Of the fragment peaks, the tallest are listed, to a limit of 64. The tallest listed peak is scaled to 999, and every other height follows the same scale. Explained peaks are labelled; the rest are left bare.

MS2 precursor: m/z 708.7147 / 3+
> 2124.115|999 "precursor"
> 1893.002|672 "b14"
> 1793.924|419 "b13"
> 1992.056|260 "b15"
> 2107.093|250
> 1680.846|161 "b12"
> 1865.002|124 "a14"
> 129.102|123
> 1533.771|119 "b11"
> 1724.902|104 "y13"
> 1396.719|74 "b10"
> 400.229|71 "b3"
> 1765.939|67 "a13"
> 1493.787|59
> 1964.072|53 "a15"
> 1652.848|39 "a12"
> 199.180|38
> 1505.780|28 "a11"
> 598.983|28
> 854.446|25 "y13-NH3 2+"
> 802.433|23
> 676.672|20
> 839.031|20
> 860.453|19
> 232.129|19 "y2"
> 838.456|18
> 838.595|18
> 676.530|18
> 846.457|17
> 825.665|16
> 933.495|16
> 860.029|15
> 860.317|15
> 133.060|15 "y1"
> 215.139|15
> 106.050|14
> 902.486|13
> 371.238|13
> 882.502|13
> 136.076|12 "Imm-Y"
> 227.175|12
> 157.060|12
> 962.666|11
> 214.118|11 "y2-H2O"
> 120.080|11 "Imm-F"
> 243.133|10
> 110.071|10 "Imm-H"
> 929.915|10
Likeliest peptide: RKDPKYREWHHFLVVN
Probability: 90%
PTMs: none | Molecular formula: C99H146N30O23 | Calculated mass: 2123.1177 Da | Intensity explained: 80% | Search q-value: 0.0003 | Protein: Phosphatidylethanolamine-binding protein 1 (PEBP1, P13696) | Species: Bos taurus | Residues whose order the peaks leave open: R1-D3, P4-H10

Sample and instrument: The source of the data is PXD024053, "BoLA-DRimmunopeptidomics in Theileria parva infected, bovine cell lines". The sample was obtained from Bos taurus. The workflow contained no protease digestion step.